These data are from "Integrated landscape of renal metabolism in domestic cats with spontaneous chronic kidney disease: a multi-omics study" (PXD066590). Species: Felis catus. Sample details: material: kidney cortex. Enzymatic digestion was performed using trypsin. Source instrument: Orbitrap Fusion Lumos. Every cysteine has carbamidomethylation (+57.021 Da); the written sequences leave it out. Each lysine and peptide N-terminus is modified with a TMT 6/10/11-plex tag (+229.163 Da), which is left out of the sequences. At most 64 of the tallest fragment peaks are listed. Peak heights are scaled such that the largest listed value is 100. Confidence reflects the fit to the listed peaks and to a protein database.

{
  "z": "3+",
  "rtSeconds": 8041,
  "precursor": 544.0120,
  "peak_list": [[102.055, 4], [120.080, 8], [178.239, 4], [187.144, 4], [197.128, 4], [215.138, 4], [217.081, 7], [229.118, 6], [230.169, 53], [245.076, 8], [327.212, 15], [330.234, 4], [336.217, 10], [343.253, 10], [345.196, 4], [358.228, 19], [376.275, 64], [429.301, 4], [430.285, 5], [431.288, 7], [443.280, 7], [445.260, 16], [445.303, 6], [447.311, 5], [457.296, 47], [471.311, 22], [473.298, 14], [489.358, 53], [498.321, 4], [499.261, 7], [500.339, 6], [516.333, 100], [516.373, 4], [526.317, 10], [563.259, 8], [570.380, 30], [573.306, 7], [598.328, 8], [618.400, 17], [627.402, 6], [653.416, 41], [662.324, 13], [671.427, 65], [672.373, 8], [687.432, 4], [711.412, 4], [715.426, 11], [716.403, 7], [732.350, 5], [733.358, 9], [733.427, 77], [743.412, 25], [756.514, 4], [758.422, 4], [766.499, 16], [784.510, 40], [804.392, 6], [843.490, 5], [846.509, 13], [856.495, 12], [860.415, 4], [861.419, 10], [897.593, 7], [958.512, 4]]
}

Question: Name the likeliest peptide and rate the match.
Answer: QVITLLN[Deamidated]ELK, 99%

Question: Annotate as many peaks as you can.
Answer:
- y1, 376.275
- y2, 489.358
- y3, 618.400
- y4, 733.427
- y5, 846.509
- b1, 358.228
- b2, 457.296
- b3, 570.380
- b4, 671.427
- b5, 784.510
- b6, 897.593
- y4-NH3, 716.403
- b4-H2O, 653.416
- b5-H2O, 766.499
- a1, 330.234
- a2, 429.301
- a5, 756.514
- int IT-CO, 187.144
- int IT-H2O, 197.128
- int IT, 215.138
- int N[Deamidated]E-CO, 217.081
- int LN[Deamidated], 229.118
- int N[Deamidated]E, 245.076
- imm(E), 102.055
- intact tag, 230.169